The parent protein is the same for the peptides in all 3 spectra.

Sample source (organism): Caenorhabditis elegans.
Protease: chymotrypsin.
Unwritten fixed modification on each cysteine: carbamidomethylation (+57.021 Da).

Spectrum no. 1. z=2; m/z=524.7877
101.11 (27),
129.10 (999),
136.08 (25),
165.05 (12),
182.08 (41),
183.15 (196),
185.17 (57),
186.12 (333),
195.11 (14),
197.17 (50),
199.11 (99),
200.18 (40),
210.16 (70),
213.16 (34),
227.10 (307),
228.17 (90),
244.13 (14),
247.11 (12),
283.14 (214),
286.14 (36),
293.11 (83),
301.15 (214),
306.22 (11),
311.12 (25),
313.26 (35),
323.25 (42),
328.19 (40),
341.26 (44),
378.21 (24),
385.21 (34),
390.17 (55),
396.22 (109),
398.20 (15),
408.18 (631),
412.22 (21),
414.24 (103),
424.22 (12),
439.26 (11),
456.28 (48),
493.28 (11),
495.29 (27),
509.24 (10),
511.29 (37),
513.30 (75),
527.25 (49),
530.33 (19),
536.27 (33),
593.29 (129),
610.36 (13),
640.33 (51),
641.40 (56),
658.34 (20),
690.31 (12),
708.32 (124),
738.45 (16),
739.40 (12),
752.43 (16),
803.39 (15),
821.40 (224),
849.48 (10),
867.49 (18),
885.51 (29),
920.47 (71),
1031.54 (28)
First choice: KVIDGKPEY [99%]
Fragment ions: 182.08 y1, 311.12 y2, 408.18 y3, 536.27 y4, 593.29 y5, 708.32 y6, 821.40 y7, 920.47 y8, 228.17 b2, 341.26 b3, 456.28 b4, 513.30 b5, 641.40 b6, 738.45 b7, 867.49 b8, 293.11 y2-H2O, 390.17 y3-H2O, 690.31 y6-H2O, 803.39 y7-H2O, 210.16 b2-H2O, 323.25 b3-H2O, 439.26 b4-NH3, 495.29 b5-H2O, 849.48 b8-H2O, 101.11 a1, 200.18 a2, 313.26 a3, 286.14 int. IDG, 301.15 int. DGK, 328.19 int. VID, 385.21 int. VIDG, 398.20 int. DGKP, 412.22 int. GKPE, 414.24 int. IDGK, 136.08 Imm-Y

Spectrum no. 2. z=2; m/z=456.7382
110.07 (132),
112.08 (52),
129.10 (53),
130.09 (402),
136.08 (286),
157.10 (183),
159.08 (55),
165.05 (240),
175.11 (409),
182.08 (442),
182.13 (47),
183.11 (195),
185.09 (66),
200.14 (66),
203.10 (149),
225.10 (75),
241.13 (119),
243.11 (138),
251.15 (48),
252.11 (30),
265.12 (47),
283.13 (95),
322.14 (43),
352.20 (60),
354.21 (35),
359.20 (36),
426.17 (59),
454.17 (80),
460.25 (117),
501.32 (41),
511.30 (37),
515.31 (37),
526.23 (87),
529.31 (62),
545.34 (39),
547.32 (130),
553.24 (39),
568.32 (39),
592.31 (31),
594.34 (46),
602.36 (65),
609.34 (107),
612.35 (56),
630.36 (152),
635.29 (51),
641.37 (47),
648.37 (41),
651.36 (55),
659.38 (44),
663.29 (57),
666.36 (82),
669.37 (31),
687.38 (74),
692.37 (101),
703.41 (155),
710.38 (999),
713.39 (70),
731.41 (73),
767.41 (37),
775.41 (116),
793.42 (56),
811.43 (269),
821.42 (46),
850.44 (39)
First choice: TTTRLGTY [90%]
Fragment ions: 182.08 y1, 283.13 y2, 609.34 y5, 710.38 y6, 811.43 y7, 203.10 b2, 460.25 b4, 630.36 b6, 731.41 b7, 265.12 y2-H2O, 322.14 y3-H2O, 592.31 y5-NH3, 692.37 y6-H2O, 793.42 y7-H2O, 185.09 b2-H2O, 612.35 b6-H2O, 713.39 b7-H2O, 175.11 a2, 602.36 a6, 703.41 a7, 159.08 int. GT, 359.20 int. TTR, 136.08 Imm-Y

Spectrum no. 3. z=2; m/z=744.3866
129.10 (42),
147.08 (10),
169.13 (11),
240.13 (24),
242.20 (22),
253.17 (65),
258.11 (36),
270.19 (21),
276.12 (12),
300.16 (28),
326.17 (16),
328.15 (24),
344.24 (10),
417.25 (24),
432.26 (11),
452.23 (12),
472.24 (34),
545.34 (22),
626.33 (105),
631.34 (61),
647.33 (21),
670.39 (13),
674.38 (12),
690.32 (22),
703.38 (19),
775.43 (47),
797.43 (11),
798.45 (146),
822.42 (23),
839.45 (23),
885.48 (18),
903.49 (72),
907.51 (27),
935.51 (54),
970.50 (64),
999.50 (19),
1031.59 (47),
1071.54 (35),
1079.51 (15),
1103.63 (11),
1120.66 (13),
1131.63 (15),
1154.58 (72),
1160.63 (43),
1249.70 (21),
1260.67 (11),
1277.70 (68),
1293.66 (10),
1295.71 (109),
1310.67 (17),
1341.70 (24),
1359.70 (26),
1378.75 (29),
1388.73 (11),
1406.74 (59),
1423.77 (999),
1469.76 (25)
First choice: IRM[Oxidation]TGDGRLPVEQ [99%]
Fragment ions: 147.08 y1, 276.12 y2, 472.24 y4, 798.45 y7, 970.50 y9, 1071.54 y10, 270.19 b2, 690.32 b6, 452.23 b8++, 1341.70 b12, 258.11 y2-H2O, 1154.58 y11-CH4SO, 253.17 b2-NH3, 626.33 b6-CH4SO, 839.45 b8-CH4SO, 999.50 b9-NH3, 1277.70 b12-CH4SO, 242.20 a2

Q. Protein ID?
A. Mitochondrial 2-oxoglutarate/malate carrier protein (misc-1, P90992).

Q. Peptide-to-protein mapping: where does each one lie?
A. TTTRLGTY (82-89), IRMTGDGRLPVEQ (131-143), KVIDGKPEY (237-245).

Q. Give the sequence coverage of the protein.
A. Sequence coverage: 30/306 residues, 10%.